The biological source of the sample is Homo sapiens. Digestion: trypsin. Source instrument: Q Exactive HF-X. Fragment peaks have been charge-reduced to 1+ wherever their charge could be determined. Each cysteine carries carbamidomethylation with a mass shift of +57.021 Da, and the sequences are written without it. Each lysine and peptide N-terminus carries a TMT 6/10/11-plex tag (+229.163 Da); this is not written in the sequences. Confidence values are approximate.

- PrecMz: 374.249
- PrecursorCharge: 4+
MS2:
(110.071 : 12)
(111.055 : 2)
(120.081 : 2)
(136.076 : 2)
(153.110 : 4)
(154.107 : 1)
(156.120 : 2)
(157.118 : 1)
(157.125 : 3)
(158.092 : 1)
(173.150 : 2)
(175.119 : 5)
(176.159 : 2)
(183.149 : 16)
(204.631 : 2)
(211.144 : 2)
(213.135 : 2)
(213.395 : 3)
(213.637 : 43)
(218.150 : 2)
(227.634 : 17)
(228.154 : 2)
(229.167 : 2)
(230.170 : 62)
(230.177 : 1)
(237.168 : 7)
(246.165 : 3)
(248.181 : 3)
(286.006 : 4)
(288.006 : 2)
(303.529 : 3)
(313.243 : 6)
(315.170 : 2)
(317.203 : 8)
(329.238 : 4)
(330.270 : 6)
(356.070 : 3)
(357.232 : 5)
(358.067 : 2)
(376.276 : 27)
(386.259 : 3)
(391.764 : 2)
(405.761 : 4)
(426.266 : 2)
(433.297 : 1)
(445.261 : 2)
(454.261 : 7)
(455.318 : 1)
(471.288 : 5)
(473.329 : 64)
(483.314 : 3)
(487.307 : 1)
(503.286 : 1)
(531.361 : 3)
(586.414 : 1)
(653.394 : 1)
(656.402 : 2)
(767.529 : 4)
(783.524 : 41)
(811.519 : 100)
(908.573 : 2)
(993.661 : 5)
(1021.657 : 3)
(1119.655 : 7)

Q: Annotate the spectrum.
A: {"376.276": "y1 +K", "473.329": "y2 +P", "237.168": "y2²⁺", "586.414": "y3 +L", "317.203": "b1 +S", "454.261": "b2 +H", "227.634": "b2²⁺", "811.519": "b3 +K", "908.573": "b4 +P", "303.529": "b4³⁺", "1021.657": "b5 +L", "455.318": "y2-H2O", "426.266": "a2", "783.524": "a3", "993.661": "a5", "183.149": "PL-CO internal", "211.144": "PL internal", "110.071": "imm. H", "230.170": "whole tag"}

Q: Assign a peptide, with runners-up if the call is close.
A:
  SHKPLPK (99%)

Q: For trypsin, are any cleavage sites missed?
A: None.

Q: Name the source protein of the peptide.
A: 3-galactosyl-N-acetylglucosaminide 4-alpha-L-fucosyltransferase FUT3 (FUT3, P21217), residues 225 to 231; number of other genes with the same peptide: 1.